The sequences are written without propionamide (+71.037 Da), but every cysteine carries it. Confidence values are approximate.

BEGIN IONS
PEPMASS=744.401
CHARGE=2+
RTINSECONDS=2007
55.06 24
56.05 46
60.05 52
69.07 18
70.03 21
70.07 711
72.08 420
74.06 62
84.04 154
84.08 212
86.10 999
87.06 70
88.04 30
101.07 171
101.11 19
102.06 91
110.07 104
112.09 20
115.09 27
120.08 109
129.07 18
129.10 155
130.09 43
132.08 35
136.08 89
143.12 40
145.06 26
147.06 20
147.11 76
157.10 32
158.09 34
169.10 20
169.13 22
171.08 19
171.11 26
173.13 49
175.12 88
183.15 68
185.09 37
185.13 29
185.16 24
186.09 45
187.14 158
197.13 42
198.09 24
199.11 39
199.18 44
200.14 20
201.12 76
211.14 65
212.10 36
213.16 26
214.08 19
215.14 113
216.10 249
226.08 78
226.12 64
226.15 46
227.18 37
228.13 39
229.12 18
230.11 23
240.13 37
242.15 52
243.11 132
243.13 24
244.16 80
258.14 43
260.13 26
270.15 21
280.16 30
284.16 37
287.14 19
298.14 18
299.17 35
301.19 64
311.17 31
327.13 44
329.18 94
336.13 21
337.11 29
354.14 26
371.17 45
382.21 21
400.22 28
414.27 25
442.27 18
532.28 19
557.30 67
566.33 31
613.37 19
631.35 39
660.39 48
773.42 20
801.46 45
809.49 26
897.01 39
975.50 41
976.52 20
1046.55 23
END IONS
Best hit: SGALLACGIVNSGVR [0.99]
Molecular formula: C62H110N20O20S
Theoretical neutral mass: 1486.7926 Da
Backbone bonds with an ion: 9 of 14
Protein: 26S proteasome non-ATPase regulatory subunit 2 (PSMD2, Q13200)
Protein's organism: Homo sapiens
Neutral mass: 1486.787 Da
Assigned peaks: 60.05 = a1, 72.08 = imm V, 86.10 = imm L/I, 87.06 = imm N, 112.09 = imm R-NH3, 145.06 = b2, 158.09 = y1-NH3, 175.12 = y1, 198.09 = b3-H2O, 216.10 = b3, 242.15 = int GAL, 301.19 = a4, 311.17 = b4-H2O, 329.18 = b4, 414.27 = a5, 442.27 = b5, 532.28 = y5, 631.35 = y6, 801.46 = y8, 975.50 = y9, 1046.55 = y10

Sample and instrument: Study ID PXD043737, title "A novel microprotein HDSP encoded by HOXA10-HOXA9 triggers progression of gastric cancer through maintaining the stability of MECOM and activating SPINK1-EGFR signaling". Organism(s): Homo sapiens. The enzyme used for digestion was trypsin. Instrument: Q Exactive HF; fragmentation: HCD.